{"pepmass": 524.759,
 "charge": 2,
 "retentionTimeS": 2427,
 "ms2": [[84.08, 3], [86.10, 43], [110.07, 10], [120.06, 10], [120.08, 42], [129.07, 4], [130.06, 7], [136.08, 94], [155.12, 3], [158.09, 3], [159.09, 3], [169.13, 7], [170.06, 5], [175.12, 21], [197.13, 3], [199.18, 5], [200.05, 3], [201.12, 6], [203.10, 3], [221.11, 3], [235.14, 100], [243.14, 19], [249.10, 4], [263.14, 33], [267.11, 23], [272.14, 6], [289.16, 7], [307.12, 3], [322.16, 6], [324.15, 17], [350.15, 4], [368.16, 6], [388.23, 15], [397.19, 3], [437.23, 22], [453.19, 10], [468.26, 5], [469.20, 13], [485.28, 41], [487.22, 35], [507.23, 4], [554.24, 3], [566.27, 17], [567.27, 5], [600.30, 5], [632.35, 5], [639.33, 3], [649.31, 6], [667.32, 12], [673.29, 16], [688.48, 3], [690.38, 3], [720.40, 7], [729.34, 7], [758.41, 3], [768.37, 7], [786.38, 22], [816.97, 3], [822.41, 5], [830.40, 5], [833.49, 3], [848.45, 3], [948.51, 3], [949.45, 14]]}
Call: VYLWHETT - almost certain
Modifications: none; Molecular formula: C50H69N11O14; Monoisotopic mass: 1047.5025 Da; Explained intensity: 64%; Bonds covered: 6 of 7; Protein: Photosystem I iron-sulfur center (psaC, P62090); Organism: Arabidopsis thaliana; Measured neutral mass: 1047.503 Da; Cleavage: one end was not made by the enzyme; Order not fixed by the main ion series: H5-E6
Fragment annotation:
mz,ion
86.10,immonium L/I
110.07,immonium H
120.06,y1
136.08,immonium Y
159.09,immonium W
203.10,y2-H2O
221.11,y2
235.14,a2
249.10,int(HE-H2O)
263.14,b2
267.11,int(HE)
324.15,int(WH)
350.15,int(HET-H2O)
368.16,int(HET)
437.23,int(LWH)
453.19,int(WHE)
469.20,y4-H2O
487.22,y4
554.24,int(WHET)
566.27,int(LWHE)
600.30,int(YLWH)
673.29,y5
768.37,y6-H2O
786.38,y6
949.45,y7

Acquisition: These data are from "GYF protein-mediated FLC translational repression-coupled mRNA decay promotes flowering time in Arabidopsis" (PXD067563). Species of origin: Arabidopsis thaliana. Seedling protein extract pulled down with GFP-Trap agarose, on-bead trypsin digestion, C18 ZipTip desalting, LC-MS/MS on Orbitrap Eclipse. Experimental condition: material: seedlings; time: 1 week old; genotype: wild type; treatment: GFP-Trap pull-down; extract: GFP-Trap immunoprecipitate, on-bead digest. For digestion, trypsin was used. Mass spectrometer Orbitrap Eclipse, fragmentation HCD.